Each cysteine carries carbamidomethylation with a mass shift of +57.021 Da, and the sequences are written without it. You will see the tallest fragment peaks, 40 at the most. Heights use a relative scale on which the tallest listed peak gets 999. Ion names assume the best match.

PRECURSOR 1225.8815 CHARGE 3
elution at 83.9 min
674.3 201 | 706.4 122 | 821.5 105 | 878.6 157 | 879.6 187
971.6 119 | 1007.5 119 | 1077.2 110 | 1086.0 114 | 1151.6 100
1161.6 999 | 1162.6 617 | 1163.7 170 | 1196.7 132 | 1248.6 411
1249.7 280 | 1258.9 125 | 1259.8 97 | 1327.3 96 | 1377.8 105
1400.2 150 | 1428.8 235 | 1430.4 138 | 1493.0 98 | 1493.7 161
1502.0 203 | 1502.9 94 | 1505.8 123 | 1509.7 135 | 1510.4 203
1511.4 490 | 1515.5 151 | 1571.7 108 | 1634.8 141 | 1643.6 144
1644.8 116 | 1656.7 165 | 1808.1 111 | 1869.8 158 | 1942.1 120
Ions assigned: 706.4 = y6 | 821.5 = y7 +D | 878.6 = y8 +G | 1007.5 = y9 +E | 1161.6 = y11 +PG | 1634.8 = y15 | 1502.0 = y27²⁺ | 674.3 = b6 | 1643.6 = b14 | 1869.8 = b16 +LL | 1086.0 = b19²⁺ +ATE | 1571.7 = b29²⁺ | 1493.0 = y27-H2O²⁺ | 1077.2 = b19-H2O²⁺ | 1248.6 = y12 or b11 | 1505.8 = y14 or b28-NH3²⁺ | 1162.6 = y11+i
Proposed peptide: AD[Dehydrated]DKVYPGEQYTYMLLATEEQSPGEGDGNCVTR
Confidence in the match: 15%
Next best: ADD[Dehydrated]KVYPGEQYTYMLLATEEQSPGEGDGNCVTR, 15%; none of these, 70%
These differ only in where the modification sits.
Measured neutral mass: 3674.623 Da

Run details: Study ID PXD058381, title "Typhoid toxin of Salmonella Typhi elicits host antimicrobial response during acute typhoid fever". Sample organism: Homo sapiens. Sample conditions: material: blood plasma, immunodepleted of 14 abundant proteins. Proteolytic enzyme: trypsin. Spectra were recorded on LTQ Orbitrap Elite using CID fragmentation. Fragment masses are of low resolution, good to about 0.5 m/z.